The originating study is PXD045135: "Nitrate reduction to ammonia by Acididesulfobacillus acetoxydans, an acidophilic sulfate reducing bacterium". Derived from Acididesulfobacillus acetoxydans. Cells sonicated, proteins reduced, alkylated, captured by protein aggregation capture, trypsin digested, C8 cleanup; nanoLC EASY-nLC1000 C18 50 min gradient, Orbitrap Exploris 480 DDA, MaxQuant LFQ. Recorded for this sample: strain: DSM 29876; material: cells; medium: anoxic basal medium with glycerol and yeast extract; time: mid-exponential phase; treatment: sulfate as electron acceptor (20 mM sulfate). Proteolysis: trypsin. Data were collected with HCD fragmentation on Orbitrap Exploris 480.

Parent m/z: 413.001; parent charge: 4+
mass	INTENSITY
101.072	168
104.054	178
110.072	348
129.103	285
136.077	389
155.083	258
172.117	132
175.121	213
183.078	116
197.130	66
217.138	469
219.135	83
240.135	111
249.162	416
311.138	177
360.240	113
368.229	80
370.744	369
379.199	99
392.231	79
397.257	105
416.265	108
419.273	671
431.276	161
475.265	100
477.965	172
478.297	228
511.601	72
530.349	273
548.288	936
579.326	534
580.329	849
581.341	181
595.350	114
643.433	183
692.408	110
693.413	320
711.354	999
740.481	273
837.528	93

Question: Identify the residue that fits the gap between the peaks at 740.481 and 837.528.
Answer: Difference 97.047, in line with proline (P) (residue mass 97.053).

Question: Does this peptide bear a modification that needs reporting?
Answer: No reportable modification.

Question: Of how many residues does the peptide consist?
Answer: Length: 14 residues.

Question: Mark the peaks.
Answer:
m/z 101.072: Imm-Q
m/z 175.121: y1
m/z 183.078: b2-H2O
m/z 311.138: b3-H2O
m/z 360.240: y9^3
m/z 370.744: y6^2
m/z 419.273: y7^2
m/z 431.276: y3
m/z 530.349: y4
m/z 643.433: y5
m/z 740.481: y6
m/z 837.528: y7

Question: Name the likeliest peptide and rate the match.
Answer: EAQLEKLPPLVQKR
Conf.: near certain, 99%

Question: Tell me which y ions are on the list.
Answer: y1, y3, y4, y5, y6, y7 and y9.